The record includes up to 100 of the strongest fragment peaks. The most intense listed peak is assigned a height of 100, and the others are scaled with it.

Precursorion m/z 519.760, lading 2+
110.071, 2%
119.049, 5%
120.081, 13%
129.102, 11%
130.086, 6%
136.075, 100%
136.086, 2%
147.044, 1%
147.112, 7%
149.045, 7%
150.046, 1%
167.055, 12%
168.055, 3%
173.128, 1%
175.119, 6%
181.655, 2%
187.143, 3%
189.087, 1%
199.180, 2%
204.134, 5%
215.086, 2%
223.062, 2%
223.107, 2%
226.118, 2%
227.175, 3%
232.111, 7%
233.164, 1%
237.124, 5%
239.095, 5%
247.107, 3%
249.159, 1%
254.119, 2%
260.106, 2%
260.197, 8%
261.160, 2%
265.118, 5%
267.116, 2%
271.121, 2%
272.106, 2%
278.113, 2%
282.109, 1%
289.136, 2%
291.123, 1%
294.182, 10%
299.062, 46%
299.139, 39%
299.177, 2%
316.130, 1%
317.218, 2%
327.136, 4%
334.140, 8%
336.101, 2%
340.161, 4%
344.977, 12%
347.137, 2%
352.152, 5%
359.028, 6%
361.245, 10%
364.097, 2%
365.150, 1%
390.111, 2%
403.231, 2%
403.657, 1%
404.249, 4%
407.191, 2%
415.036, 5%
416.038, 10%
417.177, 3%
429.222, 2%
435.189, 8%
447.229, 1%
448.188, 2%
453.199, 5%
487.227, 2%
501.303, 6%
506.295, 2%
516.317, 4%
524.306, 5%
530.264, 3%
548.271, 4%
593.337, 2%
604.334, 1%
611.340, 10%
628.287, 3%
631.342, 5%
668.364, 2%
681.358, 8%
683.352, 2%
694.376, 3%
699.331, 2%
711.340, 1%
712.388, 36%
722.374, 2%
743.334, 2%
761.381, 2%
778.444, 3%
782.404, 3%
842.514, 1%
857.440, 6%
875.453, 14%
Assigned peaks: y1-H2O at 129.102, y1-NH3 at 130.086, imm Y at 136.075, y1 at 147.112, internal TS at 189.087, internal YT-CO at 237.124, internal YT-H2O at 247.107, y2 at 260.197, internal YT at 265.118, a2 at 299.139, b2 at 327.136, internal YTS-H2O at 334.140, internal YTS at 352.152, y3 at 361.245, y7-H2O++ at 429.222, internal TSYT at 453.199, y4-H2O at 506.295, y4 at 524.306, y5 at 611.340, y6-H2O at 694.376, y6 at 712.388, y7-H2O at 857.440, y7 at 875.453
Likeliest peptide: YYTSYTLK - confident
PTMs: none; Theoretical neutral mass: 1037.5070 Da; Explained intensity: 50%; Backbone bonds with an ion: 7 of 7; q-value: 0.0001; Source protein: Ribonucleoside-diphosphate reductase subunit alpha (nrdE, P9WH75); Protein's organism: Mycobacterium tuberculosis; Precursor neutral mass: 1037.505 Da; Residues the ladder does not order: none

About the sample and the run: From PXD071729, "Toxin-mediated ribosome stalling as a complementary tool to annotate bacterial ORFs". This sample is of Mycobacterium tuberculosis H37Rv origin. Peptides were generated by digestion with trypsin. The mass spectrometer was Orbitrap Eclipse.